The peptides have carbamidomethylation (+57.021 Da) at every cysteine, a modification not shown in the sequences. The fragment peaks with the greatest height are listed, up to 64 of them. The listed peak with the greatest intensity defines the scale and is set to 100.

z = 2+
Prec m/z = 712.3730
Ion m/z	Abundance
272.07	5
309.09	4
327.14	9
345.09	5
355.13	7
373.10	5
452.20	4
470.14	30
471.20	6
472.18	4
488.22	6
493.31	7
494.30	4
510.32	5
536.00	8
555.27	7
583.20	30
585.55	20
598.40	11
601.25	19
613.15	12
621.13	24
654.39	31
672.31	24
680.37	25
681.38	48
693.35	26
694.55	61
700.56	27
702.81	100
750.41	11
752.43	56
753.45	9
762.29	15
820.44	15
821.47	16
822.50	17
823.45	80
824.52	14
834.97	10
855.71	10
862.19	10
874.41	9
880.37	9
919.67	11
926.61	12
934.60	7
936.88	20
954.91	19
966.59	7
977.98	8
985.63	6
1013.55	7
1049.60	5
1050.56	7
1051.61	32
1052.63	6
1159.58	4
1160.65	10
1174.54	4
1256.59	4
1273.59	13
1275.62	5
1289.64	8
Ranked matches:
- ESGVDIAAGNM(ox)LVK(+4) (0.99)
Modified residues: oxidation on M11 and a SILAC label on K14; Bonds covered: 8 of 13; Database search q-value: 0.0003; From protein: Trifunctional purine biosynthetic protein adenosine-3 (GART, P22102); Order not shown by the fragments: E1-V4, G9-N10, M11-L12
What each peak is: 510.32 [y4+] | 681.38 [y6+] | 752.43 [y7+] | 823.45 [y8+] | 1051.61 [y10+] | 373.10 [b4+] | 488.22 [b5+] | 601.25 [b6+] | 672.31 [b7+] | 1174.54 [b12+] | 1273.59 [b13+] | 493.31 [y4-NH3+] | 355.13 [b4-H2O+] | 470.14 [b5-H2O+] | 583.20 [b6-H2O+] | 654.39 [b7-H2O+] | 1256.59 [b13-NH3+] | 345.09 [a4+] | 753.45 [y7+ iso1] | 824.52 [y8+ iso1] | 1052.63 [y10+ iso1]

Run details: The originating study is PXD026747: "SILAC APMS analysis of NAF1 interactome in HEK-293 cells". Taxonomy: Homo sapiens. Recorded for this sample: strain: Flp-In T-REx 293; material: cells; time: 3 h induction. Digestion protease: trypsin. Note that the instrument was LTQ Orbitrap Elite. Fragment masses are of low resolution, good to about 0.5 m/z.